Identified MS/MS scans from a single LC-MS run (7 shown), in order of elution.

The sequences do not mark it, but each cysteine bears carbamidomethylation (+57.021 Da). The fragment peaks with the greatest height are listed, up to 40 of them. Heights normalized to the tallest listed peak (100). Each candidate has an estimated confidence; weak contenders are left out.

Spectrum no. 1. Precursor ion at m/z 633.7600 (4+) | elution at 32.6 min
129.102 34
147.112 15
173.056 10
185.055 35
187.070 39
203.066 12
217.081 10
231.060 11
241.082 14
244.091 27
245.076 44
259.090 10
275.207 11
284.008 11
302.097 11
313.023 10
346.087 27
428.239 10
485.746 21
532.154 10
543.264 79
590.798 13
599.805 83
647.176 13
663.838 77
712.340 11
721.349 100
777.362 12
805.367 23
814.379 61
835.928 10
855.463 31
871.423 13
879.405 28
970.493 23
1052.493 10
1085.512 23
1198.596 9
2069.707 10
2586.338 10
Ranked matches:
* DDDEGDEEGEDGALDDEGHSGIKK | 0.99
Calculated mass: 2531.0056 Da | Mass error: +2.1 ppm
Matched peaks: 129.102 y1-H2O, 147.112 y1, 173.056 int(GD), 187.070 int(EG), 203.066 a2, 217.081 int(DE-CO), 231.060 b2, 241.082 int(EE-H2O), 244.091 int(DGA), 245.076 int(DE), 259.090 int(EE), 275.207 y2, 302.097 int(DEG), 346.087 b3, 428.239 y8(2+), 485.746 y9(2+), 532.154 b5, 543.264 y10(2+), 590.798 y11-H2O(2+), 599.805 y11(2+), 647.176 b6, 663.838 y13(2+), 712.340 y14-H2O(2+), 721.349 y14(2+), 777.362 y15-NH3(2+), 805.367 y16-H2O(2+), 814.379 y16(2+), 855.463 y8, 970.493 y9, 1085.512 y10, 1198.596 y11, 2069.707 b20-H2O

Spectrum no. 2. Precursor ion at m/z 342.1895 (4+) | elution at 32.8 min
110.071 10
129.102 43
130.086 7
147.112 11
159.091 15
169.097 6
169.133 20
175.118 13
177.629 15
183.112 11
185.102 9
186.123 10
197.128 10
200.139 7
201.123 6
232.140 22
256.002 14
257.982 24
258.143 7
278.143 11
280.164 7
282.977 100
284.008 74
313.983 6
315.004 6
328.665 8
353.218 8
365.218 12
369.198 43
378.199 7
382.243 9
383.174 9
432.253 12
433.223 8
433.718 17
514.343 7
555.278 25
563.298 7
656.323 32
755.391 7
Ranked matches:
* GKPVTQVTWHGR | 0.99
Calculated mass: 1364.7313 Da | Mass error: -1.8 ppm
Matched peaks: 110.071 imm. H, 159.091 imm. W, 169.097 b2-NH3, 169.133 int(PV-CO), 175.118 y1, 183.112 b4-NH3(2+), 185.102 y3(2+), 186.123 b2, 197.128 int(PV), 201.123 int(VT), 232.140 y2, 278.143 y4(2+), 328.665 y5(2+), 365.218 b4-NH3, 369.198 y3, 378.199 y6(2+), 382.243 b4, 433.223 y7-H2O(2+), 433.718 y7-NH3(2+), 555.278 y4, 656.323 y5, 755.391 y6

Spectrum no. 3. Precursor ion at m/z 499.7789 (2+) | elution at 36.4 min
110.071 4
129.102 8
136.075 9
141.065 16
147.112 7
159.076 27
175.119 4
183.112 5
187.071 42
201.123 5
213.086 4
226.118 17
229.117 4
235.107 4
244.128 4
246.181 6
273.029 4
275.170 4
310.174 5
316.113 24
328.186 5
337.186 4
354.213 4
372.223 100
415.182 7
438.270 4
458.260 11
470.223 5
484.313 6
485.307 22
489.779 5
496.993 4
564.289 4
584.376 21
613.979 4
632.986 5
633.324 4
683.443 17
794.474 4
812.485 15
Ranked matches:
* GEEVVIPQK | 0.99
Calculated mass: 997.5444 Da | Mass error: -1.2 ppm
Matched peaks: 129.102 y1-H2O, 147.112 y1, 159.076 a2, 187.071 b2, 201.123 int(EV-CO), 226.118 int(PQ), 229.117 int(EV), 275.170 y2, 310.174 int(EVV-H2O), 316.113 b3, 328.186 int(EVV), 354.213 y3-H2O, 372.223 y3, 415.182 b4, 438.270 int(VIPQ), 485.307 y4, 584.376 y5, 683.443 y6, 794.474 y7-H2O, 812.485 y7

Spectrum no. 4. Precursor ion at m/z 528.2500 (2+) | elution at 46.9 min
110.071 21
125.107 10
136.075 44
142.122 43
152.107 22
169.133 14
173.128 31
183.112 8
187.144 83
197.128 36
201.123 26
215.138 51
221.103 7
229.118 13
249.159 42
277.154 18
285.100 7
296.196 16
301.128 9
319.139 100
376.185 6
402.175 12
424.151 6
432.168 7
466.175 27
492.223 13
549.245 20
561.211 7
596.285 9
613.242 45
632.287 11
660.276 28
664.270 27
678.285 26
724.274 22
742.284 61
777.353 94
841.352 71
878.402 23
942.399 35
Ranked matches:
* LTVEFM(+15.99)HY | 0.90
Calculated mass: 1054.4794 Da | Mass error: +5.8 ppm
Matched peaks: 110.071 imm. H, 136.075 imm. Y, 173.128 int(TV-CO), 183.112 int(TV-H2O), 187.144 a2, 197.128 b2-H2O, 201.123 int(TV), 215.138 b2, 229.118 int(VE), 285.100 int(M(+15.99)H), 296.196 b3-H2O, 301.128 y2-H2O, 319.139 y2, 376.185 int(VEF), 402.175 y3-CH4SO, 424.151 int(EFM(+15.99)), 432.168 int(FM(+15.99)H), 466.175 y3, 549.245 y4-CH4SO, 561.211 int(EFM(+15.99)H), 613.242 y4, 678.285 y5-CH4SO, 724.274 y5-H2O, 742.284 y5, 777.353 y6-CH4SO, 841.352 y6, 878.402 y7-CH4SO, 942.399 y7

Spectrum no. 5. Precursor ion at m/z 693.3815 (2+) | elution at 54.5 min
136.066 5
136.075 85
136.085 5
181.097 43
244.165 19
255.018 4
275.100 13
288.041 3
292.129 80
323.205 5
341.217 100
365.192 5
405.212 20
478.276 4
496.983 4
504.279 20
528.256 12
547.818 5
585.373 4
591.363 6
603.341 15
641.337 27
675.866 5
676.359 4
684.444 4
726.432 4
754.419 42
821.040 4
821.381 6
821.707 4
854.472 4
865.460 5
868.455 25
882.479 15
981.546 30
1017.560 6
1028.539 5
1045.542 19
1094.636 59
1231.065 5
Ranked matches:
* YQLLNLHYPPK | 0.99
Calculated mass: 1384.7503 Da | Mass error: -1.4 ppm
Matched peaks: 136.075 imm. Y, 244.165 y2, 275.100 b2-NH3, 292.129 b2, 323.205 y3-H2O, 341.217 y3, 365.192 int(NLH), 405.212 b3, 478.276 int(LNLH), 504.279 y4, 528.256 int(NLHY), 547.818 y9(2+), 603.341 y10-NH3(2+), 641.337 y5, 754.419 y6, 865.460 b7-NH3, 868.455 y7, 882.479 b7, 981.546 y8, 1045.542 b8, 1094.636 y9

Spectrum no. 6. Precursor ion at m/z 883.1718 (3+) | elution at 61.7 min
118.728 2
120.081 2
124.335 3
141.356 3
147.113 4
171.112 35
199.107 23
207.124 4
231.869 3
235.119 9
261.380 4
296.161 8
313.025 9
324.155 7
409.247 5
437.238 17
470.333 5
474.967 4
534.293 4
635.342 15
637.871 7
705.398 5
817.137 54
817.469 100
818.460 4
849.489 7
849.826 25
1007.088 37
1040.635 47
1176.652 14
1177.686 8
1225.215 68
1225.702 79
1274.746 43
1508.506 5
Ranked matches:
* TPPPEIPTTVLNIPHPSVISSPLLK | 0.90
Calculated mass: 2646.4996 Da | Mass error: -2.3 ppm
Matched peaks: 147.113 y1, 171.112 a2, 199.107 b2, 207.124 int(PH-CO), 235.119 int(PH), 296.161 b3, 324.155 int(PPE), 437.238 int(PPEI), 470.333 y4, 534.293 int(PPPEI), 635.342 b6, 637.871 y12(2+), 817.137 y23(3+), 817.469 y23(3+) isotope, 849.489 y24(3+), 1007.088 y19(2+), 1040.635 y10, 1177.686 y11, 1225.215 y23(2+), 1274.746 y12

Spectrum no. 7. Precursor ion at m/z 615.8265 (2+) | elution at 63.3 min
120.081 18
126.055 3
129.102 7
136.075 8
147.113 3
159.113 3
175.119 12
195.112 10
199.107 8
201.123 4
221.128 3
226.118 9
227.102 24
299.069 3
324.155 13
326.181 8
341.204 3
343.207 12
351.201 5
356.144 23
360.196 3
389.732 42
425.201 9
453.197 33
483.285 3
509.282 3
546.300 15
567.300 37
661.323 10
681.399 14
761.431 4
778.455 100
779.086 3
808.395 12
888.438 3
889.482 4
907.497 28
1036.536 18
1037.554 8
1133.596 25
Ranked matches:
* PPEEPPLQPAR | 0.99
Calculated mass: 1229.6404 Da | Mass error: -1.6 ppm
Matched peaks: 175.119 y1, 195.112 b2, 199.107 int(PE-CO), 226.118 int(QP), 227.102 int(PE), 324.155 b3, 326.181 y3-NH3, 341.204 y6(2+), 343.207 y3, 356.144 int(PEE), 389.732 y7(2+), 425.201 a4, 453.197 b4, 567.300 y10(2+), 681.399 y6, 761.431 y7-NH3, 778.455 y7, 888.438 b8, 889.482 y8-H2O, 907.497 y8, 1036.536 y9, 1133.596 y10

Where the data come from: Organism of origin: Homo sapiens. Dissociation method: HCD.